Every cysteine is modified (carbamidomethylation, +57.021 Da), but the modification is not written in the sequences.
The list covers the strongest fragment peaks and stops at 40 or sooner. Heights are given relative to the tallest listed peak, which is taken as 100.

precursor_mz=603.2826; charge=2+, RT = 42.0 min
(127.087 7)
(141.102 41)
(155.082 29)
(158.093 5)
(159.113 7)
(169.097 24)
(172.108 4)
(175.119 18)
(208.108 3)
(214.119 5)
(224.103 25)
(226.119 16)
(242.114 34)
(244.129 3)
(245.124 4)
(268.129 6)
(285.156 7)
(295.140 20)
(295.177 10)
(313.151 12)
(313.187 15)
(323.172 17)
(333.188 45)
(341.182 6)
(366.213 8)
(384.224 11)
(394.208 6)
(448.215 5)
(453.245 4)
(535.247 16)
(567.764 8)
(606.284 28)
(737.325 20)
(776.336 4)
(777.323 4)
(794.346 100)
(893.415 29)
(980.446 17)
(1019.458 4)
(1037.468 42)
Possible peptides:
  APGSVGMASDASR | firm, 99%
Mods: none; Calculated monoisotopic mass: 1204.5506 Da; Matched intensity: 87%; Bonds covered: 11 of 12; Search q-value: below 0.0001; Protein match: Large ribosomal subunit protein uL3 (rplC, P60448); Protein's organism: Staphylococcus aureus; Residues whose order the peaks leave open: A11-S12
Peak labels: 794.35 [y8], 333.19 [y3], 1037.47 [y11], 141.10 [a2], 242.11 [int PGS], 893.42 [y9], 155.08 [int PG], 606.28 [y6], 224.10 [int PGS-H2O], 169.10 [b2], 737.33 [y7], 295.14 [b4-H2O], 175.12 [y1], 980.45 [y10], 535.25 [y5], 226.12 [b3], 313.15 [b4], 567.76 [y12(2+)], 127.09 [int PG-CO], 285.16 [a4], 341.18 [int PGSV], 394.21 [b5-H2O], 158.09 [y1-NH3], 448.22 [y4], 1019.46 [y11-H2O], 777.32 [y8-NH3], 245.12 [y2-NH3], 776.34 [y8-H2O], 244.13 [int GSV], 208.11 [b3-H2O]

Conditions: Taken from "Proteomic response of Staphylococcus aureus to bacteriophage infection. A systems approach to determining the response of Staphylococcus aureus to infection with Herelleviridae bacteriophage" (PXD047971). In terms of species, the sample is from Staphylococcus aureus. The study asks how a phage-resistant clinical Staphylococcus aureus strain of sequence type 239 responds to infection with a Herelleviridae phage. Exponential cultures were either infected with phage vB_SauM-515A1 at MOI 10 or left uninfected for 30 min, in three biological replicates, and analysed by proteomics alongside transcriptomics. Experimental condition: strain: SA191REV (sequence type 239); material: cells; medium: LB. Proteolytic enzyme: trypsin. Acquisition was done on Q Exactive HF.